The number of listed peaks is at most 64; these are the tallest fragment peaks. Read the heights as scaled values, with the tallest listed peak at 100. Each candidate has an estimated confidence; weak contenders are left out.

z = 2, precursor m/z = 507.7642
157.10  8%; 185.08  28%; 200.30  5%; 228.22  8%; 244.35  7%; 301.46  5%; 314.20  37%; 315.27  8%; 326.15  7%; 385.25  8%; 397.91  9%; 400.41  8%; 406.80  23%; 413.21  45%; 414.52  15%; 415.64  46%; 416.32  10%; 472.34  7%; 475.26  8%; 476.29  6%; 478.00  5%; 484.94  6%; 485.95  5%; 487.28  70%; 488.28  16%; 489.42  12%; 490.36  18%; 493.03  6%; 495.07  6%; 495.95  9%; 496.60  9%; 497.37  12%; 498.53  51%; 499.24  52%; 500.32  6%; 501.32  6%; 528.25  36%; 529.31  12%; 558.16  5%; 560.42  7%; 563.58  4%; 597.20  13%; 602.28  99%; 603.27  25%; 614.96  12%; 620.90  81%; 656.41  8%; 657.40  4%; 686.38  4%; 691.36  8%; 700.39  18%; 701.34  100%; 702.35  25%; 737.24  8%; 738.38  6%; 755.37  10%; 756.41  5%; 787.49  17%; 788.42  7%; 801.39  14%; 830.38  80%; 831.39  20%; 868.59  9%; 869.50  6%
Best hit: ALEVDPTNR
Confidence: 99%
Modified residues: none; Formula: C42H71N13O16; Monoisotopic mass: 1013.5142 Da; Explained intensity: 60%; Bonds covered: 5 of 8
Fragment matches:
* 157.10 = a2 or y1-18
* 185.08 = b2
* 314.20 = b3
* 385.25 = a4
* 406.80 = y7-18^2
* 413.21 = b4
* 415.64 = y7^2
* 472.34 = y8^2
* 487.28 = y4
* 488.28 = y4+i
* 498.53 = prec-18^2
* 528.25 = b5
* 529.31 = b5+i
* 602.28 = y5
* 603.27 = y5+i
* 701.34 = y6
* 702.35 = y6+i
* 830.38 = y7
* 831.39 = y7+i

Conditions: The biological material was derived from Ceratopteris richardii. Conditions of this sample: run type: fraction series; material: frond extract; extract: native extract, size exclusion chromatography. The protein sample was treated with trypsin for digestion. Data acquired on Orbitrap Fusion. Fragment m/z values are accurate only to about 0.5.